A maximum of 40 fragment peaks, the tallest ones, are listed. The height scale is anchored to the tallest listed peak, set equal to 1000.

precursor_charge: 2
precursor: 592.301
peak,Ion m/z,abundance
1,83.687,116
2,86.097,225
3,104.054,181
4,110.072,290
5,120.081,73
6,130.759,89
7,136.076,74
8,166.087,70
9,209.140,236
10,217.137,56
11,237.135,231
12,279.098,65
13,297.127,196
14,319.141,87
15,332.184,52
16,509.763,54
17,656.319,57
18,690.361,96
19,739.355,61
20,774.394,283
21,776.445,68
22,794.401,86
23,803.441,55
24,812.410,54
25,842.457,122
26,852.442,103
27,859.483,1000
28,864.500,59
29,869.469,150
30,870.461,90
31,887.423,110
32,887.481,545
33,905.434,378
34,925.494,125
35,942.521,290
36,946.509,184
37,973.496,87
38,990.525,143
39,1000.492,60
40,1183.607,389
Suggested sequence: REKMTQIMF [fairly high]
Theoretical neutral mass: 1182.5889 Da; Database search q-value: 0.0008; Residues the ladder does not order: R1-Q6
Assigned peaks: 86.097 is imm L/I | 104.054 is imm M | 120.081 is imm F | 166.087 is y1 | 297.127 is y2 | 509.763 is b8++ | 774.394 is b6 | 859.483 is a7 | 869.469 is b7-H2O | 887.481 is b7

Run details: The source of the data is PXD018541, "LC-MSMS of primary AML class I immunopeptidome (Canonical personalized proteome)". Source organism: Homo sapiens. The sample: material: xenograft tumor from NSG mouse; clinical group: acute myeloid leukemia; extract: MHC class I peptides. No enzymatic digestion preceded the measurement of these peptides. Spectra from Q Exactive HF.